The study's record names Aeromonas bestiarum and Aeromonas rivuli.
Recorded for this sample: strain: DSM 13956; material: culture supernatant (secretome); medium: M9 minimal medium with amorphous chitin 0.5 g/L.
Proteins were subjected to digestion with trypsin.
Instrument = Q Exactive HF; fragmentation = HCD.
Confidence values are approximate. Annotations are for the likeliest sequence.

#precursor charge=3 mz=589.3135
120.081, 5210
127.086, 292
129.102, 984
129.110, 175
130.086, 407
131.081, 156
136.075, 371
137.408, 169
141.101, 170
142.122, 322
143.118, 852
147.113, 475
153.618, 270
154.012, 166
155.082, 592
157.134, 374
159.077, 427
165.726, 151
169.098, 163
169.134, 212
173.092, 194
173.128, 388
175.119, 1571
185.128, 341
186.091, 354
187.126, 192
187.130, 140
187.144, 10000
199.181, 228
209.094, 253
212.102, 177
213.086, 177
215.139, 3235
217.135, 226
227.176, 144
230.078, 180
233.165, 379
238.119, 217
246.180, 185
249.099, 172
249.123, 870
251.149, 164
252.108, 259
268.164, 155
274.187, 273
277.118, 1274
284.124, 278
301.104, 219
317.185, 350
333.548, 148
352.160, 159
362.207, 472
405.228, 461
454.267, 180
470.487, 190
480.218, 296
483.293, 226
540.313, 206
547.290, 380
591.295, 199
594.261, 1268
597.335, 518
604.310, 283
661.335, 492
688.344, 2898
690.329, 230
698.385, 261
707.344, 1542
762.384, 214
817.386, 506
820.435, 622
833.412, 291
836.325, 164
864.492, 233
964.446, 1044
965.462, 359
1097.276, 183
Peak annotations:
129.102 y1-H2O
130.086 y1-NH3
147.113 y1
246.180 y2
252.108 b2
480.218 b4
483.293 y5-CH4SO
540.313 y6-CH4SO
547.290 y5
594.261 b5
597.335 y7-CH4SO
604.310 y6
661.335 y7
698.385 y8-CH4SO
707.344 b6
762.384 y8
820.435 b7
833.412 y9
First choice: HNDINLILATGGPGM[+15.9949]VK
P(correct): 70%
Not ruled out: HNDINLILATGGP[+15.9949]GMVK (confidence 15%)
Observed mass: 1764.919 Da
Apparently also in the isolation window: TLFEPGEMVR, charge 2, m/z 589.80; its peaks: y1 175.119, b2 215.139, y2 274.187, b3 362.207, y3 405.228, y6 688.344, y7 817.386, y8 964.446